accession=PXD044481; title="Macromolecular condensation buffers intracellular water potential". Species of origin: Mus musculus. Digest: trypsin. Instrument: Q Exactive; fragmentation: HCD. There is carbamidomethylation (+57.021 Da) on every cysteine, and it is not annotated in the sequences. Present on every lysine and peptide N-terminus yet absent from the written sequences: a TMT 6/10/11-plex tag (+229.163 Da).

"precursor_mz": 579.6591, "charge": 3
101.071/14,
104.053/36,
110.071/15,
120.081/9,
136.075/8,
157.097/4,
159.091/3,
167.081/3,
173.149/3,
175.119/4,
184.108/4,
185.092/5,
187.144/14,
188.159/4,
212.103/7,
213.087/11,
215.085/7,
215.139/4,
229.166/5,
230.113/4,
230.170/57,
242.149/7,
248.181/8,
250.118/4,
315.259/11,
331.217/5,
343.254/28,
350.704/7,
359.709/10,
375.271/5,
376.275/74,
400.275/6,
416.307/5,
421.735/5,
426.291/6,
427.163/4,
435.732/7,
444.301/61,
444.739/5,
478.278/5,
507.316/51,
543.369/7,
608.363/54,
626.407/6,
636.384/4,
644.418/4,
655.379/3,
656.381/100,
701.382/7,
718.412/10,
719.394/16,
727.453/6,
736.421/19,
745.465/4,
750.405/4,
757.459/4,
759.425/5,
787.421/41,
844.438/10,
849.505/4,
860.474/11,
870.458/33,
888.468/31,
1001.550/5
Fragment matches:
376.28 → y1 +K
507.32 → y2 +M
608.36 → y3 +T
736.42 → y4 +Q
849.51 → y5 +L
343.25 → b1 +I
444.30 → b2 +T
656.38 → b4 +PD
787.42 → b5 +M
888.47 → b6 +T
1001.55 → b7 +L
718.41 → y4-H2O
719.39 → y4-NH3
359.71 → y4-H2O++
426.29 → b2-H2O
870.46 → b6-H2O
315.26 → a1
416.31 → a2
759.43 → a5
860.47 → a6
185.09 → internal-PD-CO
187.14 → internal-TL-CO
212.10 → internal-QT-H2O
213.09 → internal-PD
215.14 → internal-TL
230.11 → internal-QT
242.15 → internal-LQ
101.07 → imm. Q
104.05 → imm. M
230.17 → tag ion
Matches:
* ITPDMTLQTMK, 99%
Precursor mass error: -3.6 ppm
Share of listed intensity explained: 79%
Bonds covered: 9 of 10
Protein: E3 SUMO-protein ligase RanBP2 (Ranbp2, Q9ERU9)
Species: Mus musculus
Measured neutral mass: 1735.955 Da
Order not shown by the fragments: P3-D4